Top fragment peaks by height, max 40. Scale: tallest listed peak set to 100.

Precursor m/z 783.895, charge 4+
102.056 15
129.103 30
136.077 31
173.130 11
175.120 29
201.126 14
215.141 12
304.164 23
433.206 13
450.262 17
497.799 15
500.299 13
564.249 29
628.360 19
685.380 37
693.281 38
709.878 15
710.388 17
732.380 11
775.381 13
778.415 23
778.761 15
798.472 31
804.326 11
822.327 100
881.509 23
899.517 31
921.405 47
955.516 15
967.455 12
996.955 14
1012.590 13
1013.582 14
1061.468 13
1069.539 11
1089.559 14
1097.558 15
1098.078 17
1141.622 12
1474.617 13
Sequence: RLMVQGLTLENYLKYSNSTVEEMEER (prob. 0.99)
Bond coverage: 16 of 25
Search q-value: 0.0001
Protein: Trigger factor (tig, A0A1M6IYP4)
Location: 322-347
Residues whose order the peaks leave open: R1-V4, N11-Y12, L13-S16, N17-T19
Ions assigned: 822.327 y6 | 921.405 y7 | 693.281 y5 | 685.380 b6 | 899.517 b8 | 798.472 b7 | 136.077 immonium Y | 175.120 y1 | 564.249 y4 | 881.509 b8-18 | 304.164 y2 | 628.360 b5 | 1098.078 b19-17(2+) | 450.262 b8(2+) | 955.516 b16(2+) | 497.799 b9-18(2+) | 709.878 b12(2+) | 1097.558 b19-18(2+) | 102.056 immonium E | 201.126 int(TV) | 433.206 y3 | 1012.590 b9 | 500.299 b4 | 215.141 int(LT) | 1141.622 b10 | 173.130 int(TV-28) | 804.326 y6-18

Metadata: Sample from Desulfofundulus sp. TPOSR. The sample: strain: TPOSR (DSM 110707); genome: GCF_011393055.1; material: cells; treatment: lactate (20 mM) as electron donor; time: mid-exponential phase. Digestion was done with trypsin. Instrument used: Orbitrap Exploris 480. Fragmentation used: HCD.